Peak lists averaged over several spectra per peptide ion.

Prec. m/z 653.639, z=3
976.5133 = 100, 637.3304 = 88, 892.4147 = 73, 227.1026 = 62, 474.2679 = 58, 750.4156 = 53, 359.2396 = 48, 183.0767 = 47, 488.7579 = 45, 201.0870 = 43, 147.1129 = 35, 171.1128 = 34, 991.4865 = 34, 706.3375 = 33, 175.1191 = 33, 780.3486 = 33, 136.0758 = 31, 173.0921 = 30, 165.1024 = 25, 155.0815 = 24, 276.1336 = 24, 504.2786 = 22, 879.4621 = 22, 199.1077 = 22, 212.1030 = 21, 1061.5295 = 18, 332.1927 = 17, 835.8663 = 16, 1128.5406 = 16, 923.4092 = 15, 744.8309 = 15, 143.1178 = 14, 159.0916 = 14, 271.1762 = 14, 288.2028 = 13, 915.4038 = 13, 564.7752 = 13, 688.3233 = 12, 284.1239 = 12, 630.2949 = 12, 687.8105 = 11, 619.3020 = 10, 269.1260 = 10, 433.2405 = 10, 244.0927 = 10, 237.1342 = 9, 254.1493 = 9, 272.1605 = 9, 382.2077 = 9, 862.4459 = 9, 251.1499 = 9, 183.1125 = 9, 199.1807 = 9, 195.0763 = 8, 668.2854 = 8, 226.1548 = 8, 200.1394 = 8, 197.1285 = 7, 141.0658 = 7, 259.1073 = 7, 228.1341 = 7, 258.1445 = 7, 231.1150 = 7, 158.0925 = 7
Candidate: LGTQANN[Deamidated]MHVWSDATGQK
Estimated confidence: likely
Other possibilities: LGTQAN[Deamidated]NMHVWSDATGQK (long shot)
Positional isomers that this scan does not fully resolve.
Taxon: Escherichia coli
Peak identities (best match):
| m/z | ion |
|---|---|
| 143.1178 | a2+ |
| 147.1129 | y1+ |
| 159.0916 | imm. W |
| 171.1128 | b2+ |
| 254.1493 | b3-H2O+ |
| 258.1445 | y2-NH3+ |
| 272.1605 | b3+ |
| 332.1927 | y3+ |
| 382.2077 | b4-H2O+ |
| 433.2405 | y4+ |
| 504.2786 | y5+ |
| 564.7752 | y10++ |
| 619.3020 | y6+ |
| 630.2949 | y11++ |
| 687.8105 | y12++ |
| 688.3233 | y7-H2O+ |
| 706.3375 | y7+ |
| 744.8309 | y13++ |
| 780.3486 | y14++ |
| 835.8663 | y15-NH3++ |
| 892.4147 | y8+ |
| 923.4092 | y17++ |
| 991.4865 | y9+ |
| 1128.5406 | y10+ |

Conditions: The analysed material came from Escherichia coli. The method of fragmentation was HCD.